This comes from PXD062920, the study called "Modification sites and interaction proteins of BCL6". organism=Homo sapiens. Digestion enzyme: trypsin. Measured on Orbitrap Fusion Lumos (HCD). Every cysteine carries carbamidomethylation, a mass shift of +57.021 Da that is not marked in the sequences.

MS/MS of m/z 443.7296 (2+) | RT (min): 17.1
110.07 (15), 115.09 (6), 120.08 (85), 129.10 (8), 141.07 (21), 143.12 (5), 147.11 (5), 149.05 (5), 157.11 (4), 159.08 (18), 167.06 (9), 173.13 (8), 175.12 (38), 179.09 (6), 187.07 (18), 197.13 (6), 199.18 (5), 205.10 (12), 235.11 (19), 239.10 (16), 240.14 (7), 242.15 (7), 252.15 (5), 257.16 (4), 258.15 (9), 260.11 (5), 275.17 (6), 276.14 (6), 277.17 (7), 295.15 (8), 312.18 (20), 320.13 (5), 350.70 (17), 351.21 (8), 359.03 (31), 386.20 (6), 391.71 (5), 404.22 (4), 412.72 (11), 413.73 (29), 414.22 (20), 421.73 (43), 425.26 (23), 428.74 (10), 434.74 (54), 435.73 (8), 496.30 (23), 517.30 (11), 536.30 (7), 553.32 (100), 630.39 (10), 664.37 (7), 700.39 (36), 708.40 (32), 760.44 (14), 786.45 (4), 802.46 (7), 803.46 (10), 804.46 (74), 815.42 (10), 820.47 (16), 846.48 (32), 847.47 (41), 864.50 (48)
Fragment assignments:
* 110.07 = imm(H)
* 120.08 = imm(F)
* 157.11 = y(1)-H2O
* 159.08 = a(2)
* 175.12 = y(1)
* 187.07 = b(2)
* 242.15 = GAL internal
* 276.14 = FGA internal
* 277.17 = y(5)²⁺
* 295.15 = y(2)-NH3
* 312.18 = y(2)
* 320.13 = DFG internal
* 350.70 = y(6)²⁺
* 425.26 = y(3)
* 496.30 = y(4)
* 536.30 = y(5)-NH3
* 553.32 = y(5)
* 700.39 = y(6)
* 815.42 = y(7)
Candidate peptides:
#1 ADFGALHR 99%
Modified residues: none | Calculated monoisotopic mass: 885.4457 Da | Explained intensity: 39% | Bond coverage: 7 of 7 | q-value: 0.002 | Source protein: Threonine--tRNA ligase, mitochondrial (TARS2, Q9BW92) | Protein positions: 431-438 | Taxon: Homo sapiens | Order not shown by the fragments: none